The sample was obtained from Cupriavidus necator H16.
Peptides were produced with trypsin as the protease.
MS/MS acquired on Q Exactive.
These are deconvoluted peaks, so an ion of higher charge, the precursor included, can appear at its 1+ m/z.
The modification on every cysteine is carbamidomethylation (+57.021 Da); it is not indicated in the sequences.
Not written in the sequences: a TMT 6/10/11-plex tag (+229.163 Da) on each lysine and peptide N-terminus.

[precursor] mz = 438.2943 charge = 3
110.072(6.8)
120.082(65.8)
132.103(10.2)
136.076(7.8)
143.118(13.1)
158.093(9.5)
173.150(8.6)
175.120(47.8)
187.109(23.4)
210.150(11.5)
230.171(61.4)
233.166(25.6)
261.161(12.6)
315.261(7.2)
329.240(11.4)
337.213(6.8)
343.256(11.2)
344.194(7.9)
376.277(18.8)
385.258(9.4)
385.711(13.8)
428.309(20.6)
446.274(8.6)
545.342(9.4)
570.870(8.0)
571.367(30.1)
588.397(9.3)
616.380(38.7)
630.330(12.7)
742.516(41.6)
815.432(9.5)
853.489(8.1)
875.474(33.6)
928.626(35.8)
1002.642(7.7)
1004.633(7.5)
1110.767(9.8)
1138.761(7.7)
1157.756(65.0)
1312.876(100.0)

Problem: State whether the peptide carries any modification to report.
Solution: No modification to report.

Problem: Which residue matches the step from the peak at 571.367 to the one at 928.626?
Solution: The spacing comes out at 357.259. That corresponds to lysine (K) with a TMT 6/10/11-plex tag, residue mass 357.258.

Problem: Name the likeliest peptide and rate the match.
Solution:
  LIDKPLR (confidence 90%)

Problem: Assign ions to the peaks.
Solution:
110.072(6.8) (?)
120.082(65.8) (?)
132.103(10.2) (?)
136.076(7.8) (?)
143.118(13.1) (?)
158.093(9.5) (y1-NH3)
173.150(8.6) (?)
175.120(47.8) (y1)
187.109(23.4) (?)
210.150(11.5) (?)
230.171(61.4) (intact tag)
233.166(25.6) (?)
261.161(12.6) (?)
315.261(7.2) (a1)
329.240(11.4) (?)
337.213(6.8) (?)
343.256(11.2) (b1)
344.194(7.9) (?)
376.277(18.8) (?)
385.258(9.4) (y3)
385.711(13.8) (?)
428.309(20.6) (?)
446.274(8.6) (?)
545.342(9.4) (?)
570.870(8.0) (?)
571.367(30.1) (b3)
588.397(9.3) (?)
616.380(38.7) (?)
630.330(12.7) (?)
742.516(41.6) (y4)
815.432(9.5) (?)
853.489(8.1) (?)
875.474(33.6) (?)
928.626(35.8) (b4)
1002.642(7.7) (?)
1004.633(7.5) (?)
1110.767(9.8) (a6)
1138.761(7.7) (b6)
1157.756(65.0) (?)
1312.876(100.0) (parent)